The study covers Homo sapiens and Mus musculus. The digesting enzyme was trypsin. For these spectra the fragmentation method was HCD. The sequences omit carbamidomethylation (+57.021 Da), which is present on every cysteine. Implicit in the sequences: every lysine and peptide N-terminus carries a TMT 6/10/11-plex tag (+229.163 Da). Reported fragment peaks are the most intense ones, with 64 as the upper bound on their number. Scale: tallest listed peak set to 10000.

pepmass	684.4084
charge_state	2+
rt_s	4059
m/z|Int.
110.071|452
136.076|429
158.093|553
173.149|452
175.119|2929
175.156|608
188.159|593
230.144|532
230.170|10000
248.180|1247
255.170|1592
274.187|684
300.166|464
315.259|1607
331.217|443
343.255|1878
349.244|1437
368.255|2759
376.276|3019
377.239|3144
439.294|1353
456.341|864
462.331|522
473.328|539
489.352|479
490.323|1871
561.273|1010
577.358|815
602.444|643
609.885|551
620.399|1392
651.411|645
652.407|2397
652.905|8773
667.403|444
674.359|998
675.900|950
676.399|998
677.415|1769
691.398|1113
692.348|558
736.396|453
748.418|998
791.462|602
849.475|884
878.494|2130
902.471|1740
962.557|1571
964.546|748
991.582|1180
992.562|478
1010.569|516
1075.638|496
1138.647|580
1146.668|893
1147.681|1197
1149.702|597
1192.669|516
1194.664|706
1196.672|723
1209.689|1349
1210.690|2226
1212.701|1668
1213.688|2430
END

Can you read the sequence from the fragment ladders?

In neutral form, the 2+ precursor at m/z 684.4084 has a mass of 1366.802 Da.

y series, read from the C-terminus, starting from water plus a proton (19.018):
y1 376.276: +357.258 = K(+229.16)
y3 620.399: +244.123 = a gap that fits F + P, or L/I + M (order open)
y4 677.415: +57.016 = G
y5 791.462: +114.047 = N
y6 878.494: +87.032 = S
y7 991.582: +113.088 = L/I
Gap from the last y ion to MH+: 376.23 = F with the terminal +229.16

We read the b series from the N-terminus, starting from a proton (1.007):
b1 377.239: +376.232 = F with the terminal +229.16
b2 490.323: +113.084 = L/I
b3 577.358: +87.035 = S
b4 691.398: +114.040 = N
b5 748.418: +57.020 = G
(MH+ - H2O) less the final b ion: 601.38 = a gap, left open

Partial sequence: FLSNG<244.123>K. Mass does not tell L from I, so L stands for either.

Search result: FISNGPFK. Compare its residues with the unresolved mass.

PF accounts for the 244.123 gap (calc. 244.121).
Calculated mass 1366.801 Da; observed 1366.802 Da.

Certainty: near certain
Assigned peaks: 376.276 = y1 | 620.399 = y3 | 677.415 = y4 | 791.462 = y5 | 878.494 = y6 | 991.582 = y7 | 377.239 = b1 | 490.323 = b2 | 577.358 = b3 | 691.398 = b4 | 748.418 = b5 | 349.244 = a1 | 462.331 = a2 | 675.900 = precursor-17^2 | 230.170 = whole tag | 676.399 = precursor-17^2 iso1